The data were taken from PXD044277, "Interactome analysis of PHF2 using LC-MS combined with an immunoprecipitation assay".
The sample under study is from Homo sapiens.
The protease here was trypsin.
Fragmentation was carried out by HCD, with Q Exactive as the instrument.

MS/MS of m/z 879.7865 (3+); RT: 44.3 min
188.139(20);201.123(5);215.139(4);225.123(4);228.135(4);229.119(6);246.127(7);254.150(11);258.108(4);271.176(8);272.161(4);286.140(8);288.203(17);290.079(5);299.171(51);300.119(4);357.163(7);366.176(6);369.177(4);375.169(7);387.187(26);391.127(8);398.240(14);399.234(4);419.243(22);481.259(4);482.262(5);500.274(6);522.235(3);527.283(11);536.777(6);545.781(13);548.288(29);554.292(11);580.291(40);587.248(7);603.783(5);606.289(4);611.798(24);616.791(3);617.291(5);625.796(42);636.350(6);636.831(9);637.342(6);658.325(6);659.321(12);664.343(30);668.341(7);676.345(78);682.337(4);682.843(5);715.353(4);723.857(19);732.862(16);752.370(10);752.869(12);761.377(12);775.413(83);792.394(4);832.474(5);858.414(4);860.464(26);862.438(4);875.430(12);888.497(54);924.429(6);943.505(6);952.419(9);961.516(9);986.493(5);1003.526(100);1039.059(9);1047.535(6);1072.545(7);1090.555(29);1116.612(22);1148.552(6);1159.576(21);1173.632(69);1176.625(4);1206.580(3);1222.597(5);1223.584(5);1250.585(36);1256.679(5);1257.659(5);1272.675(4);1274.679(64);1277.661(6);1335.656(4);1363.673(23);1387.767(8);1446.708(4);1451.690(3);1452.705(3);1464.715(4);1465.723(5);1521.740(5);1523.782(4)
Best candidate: [+57.0215]-LQVEHPVTEC[+57.0215]ITGLDLVQEMIR
Estimated confidence: 50%
Ion assignments:
mz,ion
1003.526,y8
775.413,y6
676.345,y5
1173.632,y10
1274.679,y11
888.497,y7
299.171,b2
625.796,b10^2+
1250.585,b10
664.343,b5
548.288,y4
1090.555,b9
860.464,b7
387.187,int. TGLD
1363.673,b11
419.243,y3
1116.612,y9
723.857,b12-H2O^2+
288.203,y2
732.862,b12^2+
398.240,b3
545.781,b9^2+
875.430,b15^2+
659.321,y5-NH3
761.377,b13^2+
752.869,b13-H2O^2+ iso1
527.283,b4
254.150,int. ITG-H2O
752.370,b13-H2O^2+
961.516,b8
286.140,int. GLD
271.176,a2
1387.767,y12
391.127,int. TEC[+57.0215]
587.248,int. PVTEC[+57.0215]
375.169,int. C[+57.0215]IT
357.163,int. C[+57.0215]IT-H2O
1072.545,b9-H2O
229.119,int. VE
366.176,int. VEH
943.505,b8-H2O
636.350,a5
536.777,b9-H2O^2+
1256.679,y11-H2O
832.474,a7
682.843,b11^2+ iso1
201.123,int. VT
1257.659,y11-NH3
1222.597,a10
1521.740,b13
1465.723,b12 iso1
290.079,int. EC[+57.0215]
986.493,y8-NH3
1446.708,b12-H2O
258.108,int. QE
1464.715,b12
481.259,b8^2+
682.337,b11^2+
272.161,int. ITG
215.139,int. IT
228.135,int. QV
616.791,b10-H2O^2+